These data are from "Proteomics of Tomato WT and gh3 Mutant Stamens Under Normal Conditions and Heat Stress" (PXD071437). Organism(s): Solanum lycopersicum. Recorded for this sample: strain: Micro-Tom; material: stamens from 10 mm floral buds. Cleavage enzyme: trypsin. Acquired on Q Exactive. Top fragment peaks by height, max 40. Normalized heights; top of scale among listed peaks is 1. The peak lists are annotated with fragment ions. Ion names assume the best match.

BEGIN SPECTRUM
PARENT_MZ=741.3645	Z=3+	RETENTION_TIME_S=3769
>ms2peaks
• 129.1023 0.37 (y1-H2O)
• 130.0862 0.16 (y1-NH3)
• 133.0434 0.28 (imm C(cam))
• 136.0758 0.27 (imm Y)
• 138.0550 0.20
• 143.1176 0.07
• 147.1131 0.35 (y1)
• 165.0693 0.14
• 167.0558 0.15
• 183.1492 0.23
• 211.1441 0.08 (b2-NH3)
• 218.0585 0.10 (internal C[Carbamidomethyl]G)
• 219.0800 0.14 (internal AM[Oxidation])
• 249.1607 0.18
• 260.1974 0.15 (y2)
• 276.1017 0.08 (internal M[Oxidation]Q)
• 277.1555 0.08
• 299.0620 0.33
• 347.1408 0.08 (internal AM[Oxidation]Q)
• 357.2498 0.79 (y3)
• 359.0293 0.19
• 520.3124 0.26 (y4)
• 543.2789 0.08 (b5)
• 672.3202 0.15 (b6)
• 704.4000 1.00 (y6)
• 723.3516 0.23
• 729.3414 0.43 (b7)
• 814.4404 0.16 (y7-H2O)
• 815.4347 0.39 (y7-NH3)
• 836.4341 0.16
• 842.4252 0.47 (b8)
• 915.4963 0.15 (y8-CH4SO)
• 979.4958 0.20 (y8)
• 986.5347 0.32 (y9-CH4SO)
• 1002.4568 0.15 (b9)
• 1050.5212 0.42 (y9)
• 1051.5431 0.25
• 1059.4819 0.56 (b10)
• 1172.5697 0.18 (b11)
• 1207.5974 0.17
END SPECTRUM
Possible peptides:
1. KVDAEEGLC[Carbamidomethyl]GIAM[Oxidation]QPSYPIK [99%]
PTMs: carbamidomethylation on C9 and oxidation on M13
Theoretical neutral mass: 2221.0759 Da
Source protein: KDEL-tailed cysteine endopeptidase CysEP (CysEP, A0A3Q7FR67)
Residues: 324-343
Organism: Solanum lycopersicum